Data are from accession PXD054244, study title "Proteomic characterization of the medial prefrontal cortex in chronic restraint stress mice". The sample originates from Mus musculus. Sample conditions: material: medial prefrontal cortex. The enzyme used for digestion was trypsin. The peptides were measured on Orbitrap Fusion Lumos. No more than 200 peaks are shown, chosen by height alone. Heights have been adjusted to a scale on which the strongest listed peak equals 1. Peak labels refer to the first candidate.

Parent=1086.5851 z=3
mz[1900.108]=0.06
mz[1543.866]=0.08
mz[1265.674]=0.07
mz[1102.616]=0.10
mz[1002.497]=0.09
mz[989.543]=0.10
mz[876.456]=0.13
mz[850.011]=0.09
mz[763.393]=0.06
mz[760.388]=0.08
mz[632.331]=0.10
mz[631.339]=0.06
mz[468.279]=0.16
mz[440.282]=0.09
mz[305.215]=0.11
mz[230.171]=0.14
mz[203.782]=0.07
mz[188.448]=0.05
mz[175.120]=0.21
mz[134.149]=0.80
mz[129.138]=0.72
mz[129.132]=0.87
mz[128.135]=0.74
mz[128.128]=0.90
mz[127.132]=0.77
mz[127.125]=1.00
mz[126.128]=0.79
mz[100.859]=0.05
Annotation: 175.120: y1 +R; 632.331: y5; 876.456: y7 +LM; 989.543: y8 +I; 1102.616: y9 +I; 1265.674: y10 +Y; 468.279: b1 +[TMTpro]-Y; 631.339: b2 +Y; 760.388: b3 +E; 1002.497: b5 +NQ; 440.282: a1; 305.215: tag ion; 126.128: tag reporter; 127.125: tag reporter; 127.132: tag reporter; 128.128: tag reporter; 128.135: tag reporter; 129.132: tag reporter; 129.138: tag reporter; 134.149: tag reporter
Best match: [TMTpro]-YYENQQSDLDK[TMTpro]YIILMTLQDR, 90%
PTMs: a TMTpro tag on the N-terminus and a TMTpro tag on K11
Chemical formula: C133[13C]14H231N31[15N]4O45S
Theoretical neutral mass: 3256.6935 Da
Bond coverage: 10 of 20
Taxon: Mus musculus
Neutral mass: 3256.733 Da